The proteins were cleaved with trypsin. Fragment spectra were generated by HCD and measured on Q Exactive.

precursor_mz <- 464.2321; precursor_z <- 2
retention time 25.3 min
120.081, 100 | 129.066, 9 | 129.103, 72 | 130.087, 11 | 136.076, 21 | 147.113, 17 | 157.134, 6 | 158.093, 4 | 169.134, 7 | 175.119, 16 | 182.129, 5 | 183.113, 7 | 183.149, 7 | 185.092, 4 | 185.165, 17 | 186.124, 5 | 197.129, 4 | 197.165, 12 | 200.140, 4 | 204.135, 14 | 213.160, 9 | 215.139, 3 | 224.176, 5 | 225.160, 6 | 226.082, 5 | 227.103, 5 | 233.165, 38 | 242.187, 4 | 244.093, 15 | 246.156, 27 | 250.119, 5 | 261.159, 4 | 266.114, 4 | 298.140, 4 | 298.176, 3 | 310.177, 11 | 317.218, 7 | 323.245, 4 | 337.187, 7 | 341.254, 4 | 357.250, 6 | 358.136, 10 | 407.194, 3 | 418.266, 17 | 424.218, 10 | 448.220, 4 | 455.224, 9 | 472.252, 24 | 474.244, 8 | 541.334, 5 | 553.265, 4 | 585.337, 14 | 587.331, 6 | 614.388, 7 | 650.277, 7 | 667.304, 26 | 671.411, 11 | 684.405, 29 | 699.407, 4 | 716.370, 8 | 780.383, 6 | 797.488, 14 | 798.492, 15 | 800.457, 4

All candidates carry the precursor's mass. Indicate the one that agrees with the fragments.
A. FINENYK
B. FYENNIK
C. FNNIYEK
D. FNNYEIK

A, i.e. FINENYK. Compare the matched b and y ions: 7 for A, 2 for B, 2 for C and 2 for D.

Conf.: high
Labelled peaks: 120.081 is imm. F | 129.103 is y_1-H2O | 233.165 is a_2 | 667.304 is y_5 | 136.076 is imm. Y | 147.113 is y_1 | 310.177 is y_2 | 130.087 is y_1-NH3 | 358.136 is int(NEN) | 424.218 is y_3 | 455.224 is precursor-H2O²⁺ | 650.277 is y_5-NH3 | 780.383 is y_6 | 553.265 is y_4 | 261.159 is b_2 | 407.194 is y_3-NH3